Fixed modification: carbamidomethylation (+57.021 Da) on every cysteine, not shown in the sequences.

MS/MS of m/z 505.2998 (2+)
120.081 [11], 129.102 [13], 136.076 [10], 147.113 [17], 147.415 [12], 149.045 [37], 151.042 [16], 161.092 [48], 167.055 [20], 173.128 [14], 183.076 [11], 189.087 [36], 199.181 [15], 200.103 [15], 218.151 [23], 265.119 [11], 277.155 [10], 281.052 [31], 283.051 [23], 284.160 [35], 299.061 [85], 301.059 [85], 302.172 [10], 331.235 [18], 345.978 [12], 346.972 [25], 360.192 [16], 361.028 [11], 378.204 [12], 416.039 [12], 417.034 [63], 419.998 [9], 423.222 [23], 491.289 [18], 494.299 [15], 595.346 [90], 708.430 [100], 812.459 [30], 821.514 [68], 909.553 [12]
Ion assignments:
* 147.113 = y1 +K
* 218.151 = y2 +A
* 331.235 = y3 +I
* 494.299 = y4 +Y
* 595.346 = y5 +T
* 708.430 = y6 +I
* 821.514 = y7 +L
* 189.087 = b2 +TS
* 302.172 = b3 +L
* 129.102 = y1-H2O
* 284.160 = b3-H2O
* 161.092 = a2
* 265.119 = internal TY
* 277.155 = internal YI
* 360.192 = internal ITY-H2O
* 378.204 = internal ITY
* 491.289 = internal LITY
* 136.076 = Imm-Y
Best candidate: TSLITYIAK, probability 99%
Mods: none
Molecular formula: C47H80N10O14
Intensity explained: 49%
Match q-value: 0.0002
Measured neutral mass: 1008.585 Da

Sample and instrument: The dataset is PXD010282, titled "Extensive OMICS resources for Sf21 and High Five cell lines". Species in the dataset: Spodoptera frugiperda and Trichoplusia ni. Digestion enzyme: trypsin. Fragments with a clear isotope pattern were recalculated as singly charged ions.